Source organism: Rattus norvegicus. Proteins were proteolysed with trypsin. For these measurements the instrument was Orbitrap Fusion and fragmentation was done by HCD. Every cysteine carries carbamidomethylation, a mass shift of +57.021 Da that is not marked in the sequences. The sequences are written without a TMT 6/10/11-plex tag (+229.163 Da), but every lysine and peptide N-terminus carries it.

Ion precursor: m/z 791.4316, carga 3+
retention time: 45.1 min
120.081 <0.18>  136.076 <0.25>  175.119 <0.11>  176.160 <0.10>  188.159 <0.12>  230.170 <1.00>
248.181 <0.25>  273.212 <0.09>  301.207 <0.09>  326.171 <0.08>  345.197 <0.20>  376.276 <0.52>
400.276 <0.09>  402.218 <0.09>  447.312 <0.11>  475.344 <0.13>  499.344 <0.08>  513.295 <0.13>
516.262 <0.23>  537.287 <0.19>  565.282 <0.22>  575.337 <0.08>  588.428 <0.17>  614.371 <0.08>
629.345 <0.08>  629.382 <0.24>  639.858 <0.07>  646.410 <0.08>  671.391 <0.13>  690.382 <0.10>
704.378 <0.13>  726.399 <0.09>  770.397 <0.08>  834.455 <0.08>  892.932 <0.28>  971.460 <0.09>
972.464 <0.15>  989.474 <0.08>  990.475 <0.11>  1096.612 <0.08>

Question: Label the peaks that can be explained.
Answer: 136.076: Y immonium, 230.170: intact tag, 345.197: b(1), 376.276: y(1), 402.218: b(2), 475.344: y(2), 537.287: a(3), 565.282: b(3), 575.337: b(6) 2+, 588.428: y(3), 639.858: b(7) 2+, 704.378: b(8) 2+, 892.932: b(11) 2+

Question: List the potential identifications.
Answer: DGYINKEEMMDIVK
Match confidence: 0.99
Competing matches: none